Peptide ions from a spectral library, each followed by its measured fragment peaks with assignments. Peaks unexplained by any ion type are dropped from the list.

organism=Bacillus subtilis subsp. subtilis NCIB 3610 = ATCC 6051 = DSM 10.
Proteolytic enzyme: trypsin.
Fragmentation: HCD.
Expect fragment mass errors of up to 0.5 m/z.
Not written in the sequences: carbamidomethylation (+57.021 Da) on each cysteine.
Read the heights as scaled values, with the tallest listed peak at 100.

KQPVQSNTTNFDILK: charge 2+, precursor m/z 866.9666
239.2	92	b2-H2O
240.2	100	b2-NH3
257.2	46	b2
260.2	56	y2
373.3	26	y3
374.3	8	y3 iso1
436.2	12	b4-NH3
453.3	14	b4
488.2	19	y4
489.2	8	y4 iso1
564.3	8	b5-NH3
581.2	8	b5
635.2	13	y5
728.4	7	b13-H2O++
739.2	47	y13++
749.3	15	y6
951.4	10	y8
1065.5	8	y9
1152.5	22	y10
P(correct): 99%

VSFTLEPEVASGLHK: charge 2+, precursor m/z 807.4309
266.2	20	y2-H2O
284.2	31	y2
316.1	24	b3-H2O
397.2	11	y3
417.2	20	b4-H2O
435.1	14	b4
454.1	11	y4
541.2	30	y5
612.2	18	y6
711.4	14	y7
937.5	100	y9
1066.5	14	y10
P(correct): 99%